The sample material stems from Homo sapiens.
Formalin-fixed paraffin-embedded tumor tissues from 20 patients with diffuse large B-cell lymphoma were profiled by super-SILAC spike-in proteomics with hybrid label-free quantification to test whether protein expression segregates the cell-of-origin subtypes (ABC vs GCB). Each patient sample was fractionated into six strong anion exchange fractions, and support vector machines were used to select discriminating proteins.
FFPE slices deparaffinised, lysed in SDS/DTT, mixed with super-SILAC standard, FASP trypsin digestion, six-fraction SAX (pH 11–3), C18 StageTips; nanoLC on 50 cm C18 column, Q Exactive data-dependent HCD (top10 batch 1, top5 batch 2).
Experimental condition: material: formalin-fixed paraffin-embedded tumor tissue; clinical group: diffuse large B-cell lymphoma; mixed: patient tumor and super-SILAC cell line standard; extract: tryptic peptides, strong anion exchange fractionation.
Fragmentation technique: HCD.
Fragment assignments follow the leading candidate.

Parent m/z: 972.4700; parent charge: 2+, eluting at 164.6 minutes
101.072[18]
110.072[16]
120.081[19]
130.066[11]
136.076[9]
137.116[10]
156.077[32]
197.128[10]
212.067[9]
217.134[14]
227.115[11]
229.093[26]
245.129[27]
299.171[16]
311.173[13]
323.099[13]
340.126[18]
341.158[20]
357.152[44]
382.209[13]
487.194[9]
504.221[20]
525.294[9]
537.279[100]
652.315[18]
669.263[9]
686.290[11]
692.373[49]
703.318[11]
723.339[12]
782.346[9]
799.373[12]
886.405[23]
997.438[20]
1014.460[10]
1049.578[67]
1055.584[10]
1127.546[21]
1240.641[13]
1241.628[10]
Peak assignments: 156.077 y1+, 227.115 y2+, 341.158 y3+, 537.279 y5+, 652.315 y6+, 723.339 y7+, 886.405 y8+, 1014.460 y9+, 1127.546 y10+, 1240.641 y11+, 229.093 b2+, 357.152 b3+, 504.221 b4+, 703.318 b6+, 997.438 y9-NH3+, 212.067 b2-NH3+, 340.126 b3-NH3+, 487.194 b4-NH3+, 686.290 b6-NH3+, 799.373 b7-NH3+, 197.128 internal PV, 311.173 internal PVN, 382.209 internal PVNA, 101.072 immonium Q, 110.072 immonium H, 120.081 immonium F, 136.076 immonium Y
Peptide call: NNQFQALLQYADPVNAH isolated at M+1, strong, 85%
Modified residues: none | Monoisotopic mass: 1941.9333 Da | Species: Homo sapiens | Stretches of unproven order: Q5-A6, P13-V14